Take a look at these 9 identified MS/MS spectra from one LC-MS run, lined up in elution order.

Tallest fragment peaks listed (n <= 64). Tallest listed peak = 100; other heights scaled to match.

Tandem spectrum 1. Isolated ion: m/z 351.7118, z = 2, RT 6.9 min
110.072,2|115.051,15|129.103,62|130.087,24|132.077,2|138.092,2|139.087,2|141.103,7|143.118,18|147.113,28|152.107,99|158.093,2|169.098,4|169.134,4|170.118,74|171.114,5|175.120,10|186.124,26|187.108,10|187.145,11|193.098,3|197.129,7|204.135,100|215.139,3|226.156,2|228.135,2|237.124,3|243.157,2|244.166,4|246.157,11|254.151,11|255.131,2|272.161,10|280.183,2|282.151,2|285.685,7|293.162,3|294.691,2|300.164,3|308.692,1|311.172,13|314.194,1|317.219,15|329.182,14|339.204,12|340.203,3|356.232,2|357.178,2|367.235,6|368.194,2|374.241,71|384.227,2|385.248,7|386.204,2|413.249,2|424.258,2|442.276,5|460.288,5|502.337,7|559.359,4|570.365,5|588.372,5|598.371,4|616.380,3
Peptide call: GGK(hib)GLGK [probable, 90%]
Theoretical neutral mass: 701.4072 Da
Cleavages seen: 5 of 6
Residues whose order the peaks leave open: none
Marked peaks: {"115.05": "b2", "129.10": "y1-H2O", "130.09": "y1-NH3", "147.11": "y1", "186.12": "y2-H2O", "187.11": "y2-NH3", "204.14": "y2", "228.14": "internal GLG", "294.69": "y5(2+)", "311.17": "b3-H2O", "317.22": "y3", "329.18": "b3", "356.23": "y4-H2O", "368.19": "b4-H2O", "374.24": "y4", "385.25": "internal K(hib)GL", "386.20": "b4", "588.37": "y5"}

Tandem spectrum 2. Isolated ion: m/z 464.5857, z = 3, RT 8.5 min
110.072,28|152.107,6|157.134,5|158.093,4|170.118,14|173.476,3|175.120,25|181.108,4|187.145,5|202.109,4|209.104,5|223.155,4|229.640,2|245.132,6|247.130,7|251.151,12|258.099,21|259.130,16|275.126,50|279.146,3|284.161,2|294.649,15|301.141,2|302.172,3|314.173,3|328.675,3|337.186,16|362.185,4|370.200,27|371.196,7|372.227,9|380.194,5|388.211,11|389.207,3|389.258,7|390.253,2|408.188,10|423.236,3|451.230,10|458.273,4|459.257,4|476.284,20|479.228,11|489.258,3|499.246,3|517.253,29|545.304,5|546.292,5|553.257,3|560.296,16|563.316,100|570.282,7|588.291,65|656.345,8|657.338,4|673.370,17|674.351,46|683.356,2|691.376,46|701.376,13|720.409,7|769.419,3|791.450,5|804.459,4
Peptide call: HHLEALQSSK(hib)R [probable, 90%]
Theoretical neutral mass: 1390.7317 Da
Cleavages seen: 8 of 10
Residues whose order the peaks leave open: S9-K10
Marked peaks: {"110.07": "Imm-H", "158.09": "y1-NH3", "175.12": "y1", "223.16": "internal HL-CO", "229.64": "y3-H2O(2+)", "247.13": "a2", "251.15": "internal HL", "259.13": "b4(2+)", "275.13": "b2", "284.16": "internal SK(hib)-H2O", "294.65": "b5(2+)", "302.17": "internal SK(hib)", "314.17": "internal LEA", "337.19": "y5-H2O(2+)", "362.19": "internal HLE-H2O", "370.20": "b3-H2O", "371.20": "internal SSK(hib)-H2O", "372.23": "y2-NH3", "380.19": "internal HLE", "388.21": "b3", "389.21": "internal SSK(hib)", "451.23": "internal HLEA", "458.27": "y3-H2O", "459.26": "y3-NH3", "476.28": "y3", "489.26": "a4", "499.25": "b4-H2O", "517.25": "b4", "545.30": "y4-H2O", "546.29": "y4-NH3", "560.30": "a5", "563.32": "y4", "570.28": "b5-H2O", "588.29": "b5", "673.37": "y5-H2O", "674.35": "y5-NH3", "691.38": "y5", "701.38": "b6", "804.46": "y6"}

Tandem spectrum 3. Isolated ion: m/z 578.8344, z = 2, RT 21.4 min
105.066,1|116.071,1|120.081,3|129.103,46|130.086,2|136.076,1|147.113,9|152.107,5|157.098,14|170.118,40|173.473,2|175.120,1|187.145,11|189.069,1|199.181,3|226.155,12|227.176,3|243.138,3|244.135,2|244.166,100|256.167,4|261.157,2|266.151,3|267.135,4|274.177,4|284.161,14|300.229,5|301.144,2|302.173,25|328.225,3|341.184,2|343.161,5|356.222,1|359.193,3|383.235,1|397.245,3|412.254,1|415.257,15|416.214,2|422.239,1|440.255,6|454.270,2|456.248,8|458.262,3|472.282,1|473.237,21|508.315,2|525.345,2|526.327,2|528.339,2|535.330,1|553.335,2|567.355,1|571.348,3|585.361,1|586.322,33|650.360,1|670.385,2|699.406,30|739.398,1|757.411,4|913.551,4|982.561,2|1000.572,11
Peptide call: GVSK(hib)ILGGDPK [probable, 90%]
Theoretical neutral mass: 1155.6499 Da
Cleavages seen: 8 of 10
Residues whose order the peaks leave open: G1-V2, S3-K4
Marked peaks: {"129.10": "a2", "130.09": "y1-NH3", "147.11": "y1", "157.10": "b2", "199.18": "internal IL-CO", "226.16": "y2-H2O", "227.18": "internal IL", "244.17": "y2", "274.18": "internal SK(hib)-CO", "284.16": "internal SK(hib)-H2O", "300.23": "internal K(hib)I-CO", "302.17": "internal SK(hib)", "328.23": "internal K(hib)I", "341.18": "y3-H2O", "343.16": "internal LGGD", "359.19": "y3", "397.25": "internal SK(hib)I-H2O", "415.26": "internal SK(hib)I", "416.21": "y4", "440.26": "b4-H2O", "458.26": "b4", "473.24": "y5", "528.34": "internal SK(hib)IL", "553.34": "b5-H2O", "571.35": "b5", "586.32": "y6", "699.41": "y7", "982.56": "y9-H2O", "1000.57": "y9"}

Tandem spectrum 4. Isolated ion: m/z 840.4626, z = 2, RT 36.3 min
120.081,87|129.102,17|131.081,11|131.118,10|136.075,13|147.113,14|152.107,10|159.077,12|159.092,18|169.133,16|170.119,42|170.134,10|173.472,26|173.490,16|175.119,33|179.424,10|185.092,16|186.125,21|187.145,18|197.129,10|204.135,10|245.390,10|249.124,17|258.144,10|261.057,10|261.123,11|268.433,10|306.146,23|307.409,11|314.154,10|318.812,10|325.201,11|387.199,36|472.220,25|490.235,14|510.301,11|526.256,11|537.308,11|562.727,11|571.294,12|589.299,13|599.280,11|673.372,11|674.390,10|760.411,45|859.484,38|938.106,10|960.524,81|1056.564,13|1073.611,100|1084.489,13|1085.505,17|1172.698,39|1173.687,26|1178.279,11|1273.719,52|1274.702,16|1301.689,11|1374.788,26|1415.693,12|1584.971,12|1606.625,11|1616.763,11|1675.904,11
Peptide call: SAFTTVLTVSHK(hib)FR [probable, 90%]
Theoretical neutral mass: 1678.9043 Da
Cleavages seen: 10 of 13
Residues whose order the peaks leave open: S1-A2, H11-F13
Marked peaks: {"120.08": "Imm-F", "131.08": "a2", "159.08": "b2", "175.12": "y1", "249.12": "internal FT", "306.15": "b3", "490.24": "b5-H2O", "537.31": "y8(2+)", "589.30": "b6-H2O", "673.37": "y4", "760.41": "y5", "859.48": "y6", "960.52": "y7", "1073.61": "y8", "1172.70": "y9", "1273.72": "y10", "1374.79": "y11"}

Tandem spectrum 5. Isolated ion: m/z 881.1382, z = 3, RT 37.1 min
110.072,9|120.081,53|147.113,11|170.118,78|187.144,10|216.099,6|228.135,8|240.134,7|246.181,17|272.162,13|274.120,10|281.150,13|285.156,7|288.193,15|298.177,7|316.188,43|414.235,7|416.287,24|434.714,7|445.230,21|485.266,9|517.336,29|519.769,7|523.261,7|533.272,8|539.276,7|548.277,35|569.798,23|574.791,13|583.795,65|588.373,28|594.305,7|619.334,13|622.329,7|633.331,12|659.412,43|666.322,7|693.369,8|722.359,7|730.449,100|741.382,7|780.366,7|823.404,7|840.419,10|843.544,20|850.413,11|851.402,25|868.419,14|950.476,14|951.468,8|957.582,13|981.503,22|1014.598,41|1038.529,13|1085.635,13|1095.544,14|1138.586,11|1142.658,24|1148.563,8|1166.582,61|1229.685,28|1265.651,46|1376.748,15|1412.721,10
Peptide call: TK(hib)EQASHLGGAVFSGAGNIAAATGLVK [probable, 90%]
Theoretical neutral mass: 2640.3871 Da
Cleavages seen: 20 of 26
Residues whose order the peaks leave open: T1-K2, Q4-H7, N18-I19, G24-L25
Marked peaks: {"110.07": "Imm-H", "120.08": "Imm-F", "147.11": "y1", "216.10": "internal SGA", "228.14": "internal NI", "246.18": "y2", "272.16": "internal TGL", "285.16": "internal GNI", "288.19": "a2", "298.18": "b2-H2O", "316.19": "b2", "416.29": "y4", "434.71": "b7(2+)", "445.23": "b3", "517.34": "y5", "519.77": "b9(2+)", "539.28": "b10-H2O(2+)", "548.28": "b10(2+)", "574.79": "b11-H2O(2+)", "583.80": "b11(2+)", "588.37": "y6", "633.33": "b12(2+)", "659.41": "y7", "730.45": "y8", "741.38": "b14-H2O(2+)", "840.42": "a7", "850.41": "b7-H2O", "868.42": "b7", "957.58": "y10", "981.50": "b8", "1014.60": "y11", "1038.53": "b9", "1085.64": "y12", "1095.54": "b10", "1138.59": "a11", "1142.66": "y13", "1148.56": "b11-H2O", "1166.58": "b11", "1229.69": "y14", "1265.65": "b12", "1376.75": "y15", "1412.72": "b13"}

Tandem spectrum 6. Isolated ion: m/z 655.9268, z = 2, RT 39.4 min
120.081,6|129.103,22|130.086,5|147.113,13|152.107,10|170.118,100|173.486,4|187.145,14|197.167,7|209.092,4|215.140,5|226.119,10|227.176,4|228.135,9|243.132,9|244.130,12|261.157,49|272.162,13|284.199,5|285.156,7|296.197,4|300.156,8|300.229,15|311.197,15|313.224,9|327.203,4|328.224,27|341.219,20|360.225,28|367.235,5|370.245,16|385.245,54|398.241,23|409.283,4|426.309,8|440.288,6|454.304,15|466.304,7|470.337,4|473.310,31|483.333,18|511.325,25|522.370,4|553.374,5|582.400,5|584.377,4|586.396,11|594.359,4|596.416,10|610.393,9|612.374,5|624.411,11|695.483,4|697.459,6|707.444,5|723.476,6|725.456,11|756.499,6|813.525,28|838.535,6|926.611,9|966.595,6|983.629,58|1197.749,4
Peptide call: LK(hib)GLGGLILVNK [probable, 90%]
Theoretical neutral mass: 1309.8333 Da
Cleavages seen: 10 of 11
Residues whose order the peaks leave open: L1-K2
Marked peaks: {"129.10": "y1-H2O", "130.09": "y1-NH3", "147.11": "y1", "227.18": "internal LI", "228.14": "internal GLG", "244.13": "y2-NH3", "261.16": "y2", "272.16": "internal K(hib)G", "284.20": "internal GLI", "285.16": "internal GLGG", "300.23": "a2", "311.20": "b2-NH3", "327.20": "internal LVN", "328.22": "b2", "341.22": "internal LGGL", "360.23": "y3", "367.24": "b3-H2O", "385.25": "b3", "440.29": "internal ILVN", "473.31": "y4", "584.38": "a6", "586.40": "y5", "594.36": "b6-H2O", "612.37": "b6", "697.46": "a7", "707.44": "b7-H2O", "725.46": "b7", "756.50": "y7", "813.53": "y8", "838.54": "b8", "926.61": "y9", "966.60": "y10-NH3", "983.63": "y10"}

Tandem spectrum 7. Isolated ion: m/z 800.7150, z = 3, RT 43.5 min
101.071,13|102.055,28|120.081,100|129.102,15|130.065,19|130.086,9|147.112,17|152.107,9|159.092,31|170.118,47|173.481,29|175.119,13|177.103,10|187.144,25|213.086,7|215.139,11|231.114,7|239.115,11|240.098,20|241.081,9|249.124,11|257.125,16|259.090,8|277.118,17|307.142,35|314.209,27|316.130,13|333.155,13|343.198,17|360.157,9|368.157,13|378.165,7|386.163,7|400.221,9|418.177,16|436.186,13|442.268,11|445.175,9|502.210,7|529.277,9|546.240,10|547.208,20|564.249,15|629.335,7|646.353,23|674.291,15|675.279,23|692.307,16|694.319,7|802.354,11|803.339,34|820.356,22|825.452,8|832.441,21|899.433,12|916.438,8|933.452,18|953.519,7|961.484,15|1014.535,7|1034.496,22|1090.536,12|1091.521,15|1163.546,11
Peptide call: VK(hib)QGFWEEFETLQQQEC(cam)K [probable, 90%]
Theoretical neutral mass: 2399.1104 Da
Cleavages seen: 15 of 17
Residues whose order the peaks leave open: V1-K2, G4-F5
Marked peaks: {"101.07": "Imm-Q", "102.06": "Imm-E", "120.08": "Imm-F", "129.10": "y1-H2O", "130.09": "y1-NH3", "147.11": "y1", "159.09": "Imm-W", "187.14": "internal TL-CO", "215.14": "internal TL", "249.12": "internal EF-CO", "257.13": "internal QQ", "277.12": "internal EF", "307.14": "y2", "314.21": "b2", "316.13": "internal WE", "333.16": "internal QGF", "343.20": "internal K(hib)Q", "360.16": "internal FET-H2O", "378.17": "internal FET", "400.22": "internal K(hib)QG", "418.18": "y3-H2O", "436.19": "y3", "442.27": "b3", "445.18": "internal WEE", "546.24": "y4-H2O", "547.21": "y4-NH3", "564.25": "y4", "629.34": "b5-NH3", "646.35": "b5", "674.29": "y5-H2O", "675.28": "y5-NH3", "692.31": "y5", "802.35": "y6-H2O", "803.34": "y6-NH3", "820.36": "y6", "832.44": "b6", "933.45": "y7", "961.48": "b7", "1034.50": "y8", "1090.54": "b8", "1163.55": "y9"}

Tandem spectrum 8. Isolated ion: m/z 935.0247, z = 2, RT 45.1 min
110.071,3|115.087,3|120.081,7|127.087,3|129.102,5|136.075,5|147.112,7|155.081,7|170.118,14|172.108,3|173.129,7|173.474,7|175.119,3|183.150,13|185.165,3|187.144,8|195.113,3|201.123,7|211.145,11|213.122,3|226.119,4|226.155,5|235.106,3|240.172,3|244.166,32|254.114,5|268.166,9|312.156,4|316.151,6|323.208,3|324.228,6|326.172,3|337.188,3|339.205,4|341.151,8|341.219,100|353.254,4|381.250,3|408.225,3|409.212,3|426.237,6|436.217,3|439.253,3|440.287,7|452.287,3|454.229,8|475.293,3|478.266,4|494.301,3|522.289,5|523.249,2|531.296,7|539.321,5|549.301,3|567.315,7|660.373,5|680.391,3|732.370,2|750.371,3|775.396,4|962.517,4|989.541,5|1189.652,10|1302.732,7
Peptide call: DAGPLLISLK(hib)DGYVPPK [probable, 90%]
Theoretical neutral mass: 1868.0295 Da
Cleavages seen: 11 of 16
Residues whose order the peaks leave open: D1-P4, S8-L9, G12-Y13
Marked peaks: {"127.09": "internal GP-CO", "129.10": "y1-H2O", "136.08": "Imm-Y", "147.11": "y1", "155.08": "internal GP", "173.13": "internal IS-CO", "183.15": "internal PL-CO", "195.11": "internal PP", "201.12": "internal IS", "211.15": "internal PL", "226.12": "internal AGP", "226.16": "y2-H2O", "244.17": "y2", "268.17": "internal GPL", "323.21": "y3-H2O", "324.23": "internal PLL", "339.21": "internal AGPL", "341.15": "b4", "341.22": "y3", "381.25": "internal GPLL", "426.24": "a5", "436.22": "b5-H2O", "440.29": "y4", "454.23": "b5", "539.32": "b10-NH3(2+)", "549.30": "b6-H2O", "567.32": "b6", "660.37": "y6", "680.39": "b7", "775.40": "y7", "989.54": "y8", "1189.65": "y10", "1302.73": "y11"}

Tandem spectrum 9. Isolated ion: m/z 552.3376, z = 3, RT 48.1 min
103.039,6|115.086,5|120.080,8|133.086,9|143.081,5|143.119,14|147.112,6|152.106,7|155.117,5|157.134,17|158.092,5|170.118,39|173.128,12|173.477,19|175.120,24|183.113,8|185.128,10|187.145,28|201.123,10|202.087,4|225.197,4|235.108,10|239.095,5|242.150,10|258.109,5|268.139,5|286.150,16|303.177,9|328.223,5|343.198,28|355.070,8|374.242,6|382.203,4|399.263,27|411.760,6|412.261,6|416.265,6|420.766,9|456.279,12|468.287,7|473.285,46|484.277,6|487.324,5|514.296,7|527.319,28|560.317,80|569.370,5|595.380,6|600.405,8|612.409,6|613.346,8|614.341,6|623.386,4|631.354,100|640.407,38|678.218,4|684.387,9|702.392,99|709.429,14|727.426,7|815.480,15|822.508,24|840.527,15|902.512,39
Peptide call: ALK(hib)QLLSLAASGLQR [probable, 90%]
Theoretical neutral mass: 1653.9778 Da
Cleavages seen: 13 of 14
Residues whose order the peaks leave open: A1-L2
Marked peaks: {"115.09": "internal AA-CO", "143.08": "internal AA", "157.13": "a2", "158.09": "y1-NH3", "173.13": "internal LS-CO", "175.12": "y1", "183.11": "internal LS-H2O", "185.13": "b2", "201.12": "internal LS", "242.15": "internal QL", "286.15": "y2-NH3", "303.18": "y2", "328.22": "internal LK(hib)", "343.20": "internal K(hib)Q", "399.26": "b3", "411.76": "b7-H2O(2+)", "412.26": "b7-H2O(2+) M+1", "416.27": "y3", "420.77": "b7(2+)", "473.29": "y4", "527.32": "b4", "560.32": "y5", "569.37": "internal LK(hib)QL", "612.41": "a5", "613.35": "y6-H2O", "623.39": "b5-NH3", "631.35": "y6", "640.41": "b5", "684.39": "y7-H2O", "702.39": "y7", "727.43": "y13-NH3(2+)", "815.48": "y8", "822.51": "b7-H2O", "840.53": "b7", "902.51": "y9"}

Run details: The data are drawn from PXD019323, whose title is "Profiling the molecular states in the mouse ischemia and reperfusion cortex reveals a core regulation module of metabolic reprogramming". Origin (species): Mus musculus. Proteolytic enzyme: trypsin. The fragmentation method was HCD, and the measurements were made on Q Exactive Plus.